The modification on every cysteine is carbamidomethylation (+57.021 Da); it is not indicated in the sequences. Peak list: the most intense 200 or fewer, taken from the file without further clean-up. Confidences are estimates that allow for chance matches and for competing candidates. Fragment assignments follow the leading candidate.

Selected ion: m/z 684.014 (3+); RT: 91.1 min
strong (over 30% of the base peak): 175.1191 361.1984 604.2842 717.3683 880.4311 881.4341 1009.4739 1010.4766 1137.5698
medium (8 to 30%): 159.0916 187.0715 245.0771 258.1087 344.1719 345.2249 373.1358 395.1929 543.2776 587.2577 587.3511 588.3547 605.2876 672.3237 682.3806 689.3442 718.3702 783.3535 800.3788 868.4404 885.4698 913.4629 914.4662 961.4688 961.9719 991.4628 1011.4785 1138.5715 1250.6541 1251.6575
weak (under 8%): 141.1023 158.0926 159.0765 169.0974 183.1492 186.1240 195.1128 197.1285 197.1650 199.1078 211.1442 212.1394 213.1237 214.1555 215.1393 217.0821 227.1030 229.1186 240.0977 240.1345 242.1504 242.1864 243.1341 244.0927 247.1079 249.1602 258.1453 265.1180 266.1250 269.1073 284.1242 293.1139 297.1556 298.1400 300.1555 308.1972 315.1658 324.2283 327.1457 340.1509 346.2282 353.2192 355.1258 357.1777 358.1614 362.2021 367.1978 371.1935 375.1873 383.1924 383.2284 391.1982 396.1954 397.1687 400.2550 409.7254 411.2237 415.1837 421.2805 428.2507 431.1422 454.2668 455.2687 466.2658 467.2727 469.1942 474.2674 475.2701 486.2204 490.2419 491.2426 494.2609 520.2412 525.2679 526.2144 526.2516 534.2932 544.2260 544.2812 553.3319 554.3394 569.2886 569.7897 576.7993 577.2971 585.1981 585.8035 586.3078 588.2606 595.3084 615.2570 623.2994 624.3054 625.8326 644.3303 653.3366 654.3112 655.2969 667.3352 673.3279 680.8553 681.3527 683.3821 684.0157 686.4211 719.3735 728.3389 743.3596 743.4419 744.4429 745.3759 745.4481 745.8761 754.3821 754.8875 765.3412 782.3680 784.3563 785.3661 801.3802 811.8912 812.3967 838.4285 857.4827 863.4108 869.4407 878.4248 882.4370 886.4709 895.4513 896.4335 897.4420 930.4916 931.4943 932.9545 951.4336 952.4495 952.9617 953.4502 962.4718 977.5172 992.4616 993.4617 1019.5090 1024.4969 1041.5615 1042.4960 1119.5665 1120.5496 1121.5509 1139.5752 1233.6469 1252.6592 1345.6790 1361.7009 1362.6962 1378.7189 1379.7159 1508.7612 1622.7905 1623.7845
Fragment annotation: 175.1191 [y1], 361.1984 [y2], 490.2419 [y3], 604.2842 [y4], 717.3683 [y5], 880.4311 [y6], 1009.4739 [y7], 1137.5698 [y8], 569.2886 [y8++], 1250.6541 [y9], 625.8326 [y9++], 1378.7189 [y10], 754.3821 [y11++], 1622.7905 [y12], 811.8912 [y12++], 868.4404 [y13++], 932.9545 [y14++], 961.4688 [y15++], 186.1240 [b2], 315.1658 [b3], 428.2507 [b4], 543.2776 [b5], 672.3237 [b6], 800.3788 [b7], 913.4629 [b8], 1041.5615 [b9], 585.8035 [b10++], 667.3352 [b11++], 158.0926 [y1-NH3], 344.1719 [y2-NH3], 587.2577 [y4-NH3], 863.4108 [y6-NH3], 991.4628 [y7-H2O], 1119.5665 [y8-H2O], 1120.5496 [y8-NH3], 680.8553 [y10-H2O++], 681.3527 [y10-NH3++], 745.3759 [y11-H2O++], 169.0974 [b2-NH3], 297.1556 [b3-H2O], 298.1400 [b3-NH3], 411.2237 [b4-NH3], 525.2679 [b5-H2O], 526.2516 [b5-NH3], 654.3112 [b6-H2O], 655.2969 [b6-NH3], 782.3680 [b7-H2O], 783.3535 [b7-NH3], 895.4513 [b8-H2O], 896.4335 [b8-NH3], 576.7993 [b10-H2O++], 400.2550 [a4], 644.3303 [a6], 885.4698 [a8], 684.0157 [precursor+++], 159.0765 [int GE-CO], 187.0715 [int GE], 214.1555 [int QL-CO], 215.1393 [int EL-CO], 217.0821 [int DE-CO], 229.1186 [int LD], 240.0977 [int EQ-H2O], 240.1345 [int KE-H2O], 242.1504 [int QL], 242.1864 [int LK], 243.1341 [int EL], 244.0927 [int NE], 245.0771 [int DE], 258.1087 [int EQ], 258.1453 [int KE], 265.1180 [int EY-CO], 293.1139 [int EY], 300.1555 [int GEL], 340.1509 [int ELD-H2O], 355.1258 [int DEQ-H2O], 357.1777 [int INE], 358.1614 [int ELD], 371.1935 [int EQL], 373.1358 [int DEQ], 391.1982 [int YIN], 415.1837 [int GELD], 486.2204 [int LDEQ], 520.2412 [int EYIN], 534.2932 [int LKEY], 159.0916 [imm. W], 362.2021 [y2 iso1], 491.2426 [y3 iso1], 544.2812 [b5 iso1], 569.7897 [y8++ iso1], 586.3078 [b10++ iso1], 588.2606 [y4-NH3 iso1], 605.2876 [y4 iso1], 673.3279 [b6 iso1], 718.3702 [y5 iso1], 719.3735 [y5 iso2], 745.8761 [y11-H2O++ iso1], 754.8875 [y11++ iso1], 784.3563 [b7-NH3 iso1], 785.3661 [b7-NH3 iso2], 801.3802 [b7 iso1], 812.3967 [y12++ iso1], 881.4341 [y6 iso1], 882.4370 [y6 iso2], 886.4709 [a8 iso1], 897.4420 [b8-NH3 iso1], 914.4662 [b8 iso1], 961.9719 [y15++ iso1], 962.4718 [y15++ iso2], 992.4616 [y7-H2O iso1], 993.4617 [y7-H2O iso2], 1010.4766 [y7 iso1], 1011.4785 [y7 iso2], 1121.5509 [y8-NH3 iso1], 1138.5715 [y8 iso1], 1139.5752 [y8 iso2], 1251.6575 [y9 iso1], 1252.6592 [y9 iso2], 1379.7159 [y10 iso1], 1623.7845 [y12 iso1]
Candidates, best first: {"KGELDEQLKEYINEWR": "firm, 99%"}
Bonds covered: 15 of 15
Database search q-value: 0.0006
Precursor neutral mass: 2049.020 Da
Stretches of unproven order: none

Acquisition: The study examines how daily physiological rhythms and diel vertical migration affect the metabolism of the subtropical copepod Pleuromamma xiphias. Individual copepods were collected in plankton tows at different times of day, representing different phases of migration, and were analysed by label-free proteomics with repeat injections. The sample: organism: Pleuromamma xiphias; material: whole body (single copepod); setting: open ocean, subtropical Atlantic, plankton tow. enzyme=trypsin. MS/MS on Q Exactive, fragmentation by HCD.